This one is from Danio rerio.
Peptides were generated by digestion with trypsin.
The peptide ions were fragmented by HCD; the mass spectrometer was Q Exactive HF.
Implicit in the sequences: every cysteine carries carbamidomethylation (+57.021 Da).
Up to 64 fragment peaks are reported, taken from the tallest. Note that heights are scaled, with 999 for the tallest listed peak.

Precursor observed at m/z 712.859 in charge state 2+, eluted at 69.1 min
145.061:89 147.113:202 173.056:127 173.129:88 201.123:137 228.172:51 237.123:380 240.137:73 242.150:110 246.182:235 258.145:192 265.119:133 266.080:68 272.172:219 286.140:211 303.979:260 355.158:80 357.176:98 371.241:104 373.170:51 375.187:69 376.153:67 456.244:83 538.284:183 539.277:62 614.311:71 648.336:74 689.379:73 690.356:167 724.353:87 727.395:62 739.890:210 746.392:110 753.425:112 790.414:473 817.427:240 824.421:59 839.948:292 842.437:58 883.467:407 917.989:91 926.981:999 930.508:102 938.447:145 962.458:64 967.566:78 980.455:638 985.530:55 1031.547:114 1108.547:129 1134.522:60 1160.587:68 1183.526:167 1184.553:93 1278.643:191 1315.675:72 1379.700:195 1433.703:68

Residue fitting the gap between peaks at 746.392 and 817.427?
The separation is 71.035, consistent with alanine (A) at residue mass 71.037.

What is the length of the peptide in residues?
It has 12 residues.

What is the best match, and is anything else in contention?
TYETLAEM[+15.9949]VVPR
Confidence: confident, 98%

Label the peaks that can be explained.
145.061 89 n/a
147.113 202 n/a
173.056 127 n/a
173.129 88 n/a
201.123 137 n/a
228.172 51 n/a
237.123 380 a2
240.137 73 n/a
242.150 110 n/a
246.182 235 n/a
258.145 192 n/a
265.119 133 b2
266.080 68 n/a
272.172 219 y2
286.140 211 n/a
303.979 260 n/a
355.158 80 n/a
357.176 98 n/a
371.241 104 y3
373.170 51 n/a
375.187 69 n/a
376.153 67 b3-H2O
456.244 83 n/a
538.284 183 n/a
539.277 62 n/a
614.311 71 n/a
648.336 74 n/a
689.379 73 n/a
690.356 167 n/a
724.353 87 n/a
727.395 62 n/a
739.890 210 n/a
746.392 110 y6
753.425 112 y7-CH4SO
790.414 473 n/a
817.427 240 y7
824.421 59 n/a
839.948 292 n/a
842.437 58 n/a
883.467 407 n/a
917.989 91 n/a
926.981 999 n/a
930.508 102 y8
938.447 145 n/a
962.458 64 n/a
967.566 78 n/a
980.455 638 n/a
985.530 55 n/a
1031.547 114 y9
1108.547 129 n/a
1134.522 60 n/a
1160.587 68 y10
1183.526 167 n/a
1184.553 93 n/a
1278.643 191 n/a
1315.675 72 n/a
1379.700 195 n/a
1433.703 68 n/a
Probable co-eluting peptide: DGLSSVTVTGLKPETDYEVK (3+), giving y1 147.11, b2 173.06, y2 246.18, b3 286.14, b4 373.17, y4 538.28, y8 980.46, y9 1108.55, y12 1379.70